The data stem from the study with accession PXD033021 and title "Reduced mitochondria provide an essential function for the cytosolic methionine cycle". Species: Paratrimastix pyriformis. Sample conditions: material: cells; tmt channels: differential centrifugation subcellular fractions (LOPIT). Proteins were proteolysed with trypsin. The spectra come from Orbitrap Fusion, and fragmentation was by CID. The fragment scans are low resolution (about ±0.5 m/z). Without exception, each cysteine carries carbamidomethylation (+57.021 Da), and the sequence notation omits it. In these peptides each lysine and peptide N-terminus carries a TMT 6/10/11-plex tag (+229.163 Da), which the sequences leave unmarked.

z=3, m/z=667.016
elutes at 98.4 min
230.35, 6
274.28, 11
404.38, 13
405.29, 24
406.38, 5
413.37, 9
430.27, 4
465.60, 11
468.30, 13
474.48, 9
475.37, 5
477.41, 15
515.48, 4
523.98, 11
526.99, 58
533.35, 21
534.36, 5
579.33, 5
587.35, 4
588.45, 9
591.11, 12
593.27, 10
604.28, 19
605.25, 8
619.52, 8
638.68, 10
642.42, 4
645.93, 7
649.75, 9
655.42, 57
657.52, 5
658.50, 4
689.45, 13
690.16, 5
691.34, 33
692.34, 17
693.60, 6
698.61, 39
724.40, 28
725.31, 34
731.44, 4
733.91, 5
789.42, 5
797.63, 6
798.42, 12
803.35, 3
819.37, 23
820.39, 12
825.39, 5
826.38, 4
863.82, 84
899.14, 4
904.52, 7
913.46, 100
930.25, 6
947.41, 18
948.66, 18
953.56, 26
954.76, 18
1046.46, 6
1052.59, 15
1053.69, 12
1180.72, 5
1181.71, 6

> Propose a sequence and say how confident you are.
SLYMTQVQQSAQMVR
Confidence in the match: confident

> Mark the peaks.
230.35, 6 [n/a]
274.28, 11 [y2]
404.38, 13 [n/a]
405.29, 24 [y3]
406.38, 5 [y3 iso1]
413.37, 9 [n/a]
430.27, 4 [b2]
465.60, 11 [n/a]
468.30, 13 [n/a]
474.48, 9 [y8++]
475.37, 5 [n/a]
477.41, 15 [b6++]
515.48, 4 [n/a]
523.98, 11 [y9++]
526.99, 58 [b7++]
533.35, 21 [y4]
534.36, 5 [y4 iso1]
579.33, 5 [n/a]
587.35, 4 [y5-NH3]
588.45, 9 [n/a]
591.11, 12 [b8++]
593.27, 10 [b3]
604.28, 19 [y5]
605.25, 8 [y5 iso1]
619.52, 8 [n/a]
638.68, 10 [y11++]
642.42, 4 [n/a]
645.93, 7 [b9-H2O++]
649.75, 9 [n/a]
655.42, 57 [n/a]
657.52, 5 [n/a]
658.50, 4 [n/a]
689.45, 13 [b10-H2O++]
690.16, 5 [n/a]
691.34, 33 [y6]
692.34, 17 [y6 iso1]
693.60, 6 [n/a]
698.61, 39 [b10++]
724.40, 28 [b4]
725.31, 34 [b11-H2O++]
731.44, 4 [n/a]
733.91, 5 [b11++]
789.42, 5 [n/a]
797.63, 6 [n/a]
798.42, 12 [n/a]
803.35, 3 [n/a]
819.37, 23 [y7]
820.39, 12 [y7 iso1]
825.39, 5 [b5]
826.38, 4 [b5 iso1]
863.82, 84 [b13++]
899.14, 4 [n/a]
904.52, 7 [n/a]
913.46, 100 [b14++]
930.25, 6 [n/a]
947.41, 18 [y8]
948.66, 18 [n/a]
953.56, 26 [b6]
954.76, 18 [n/a]
1046.46, 6 [y9]
1052.59, 15 [b7]
1053.69, 12 [b7 iso1]
1180.72, 5 [b8]
1181.71, 6 [n/a]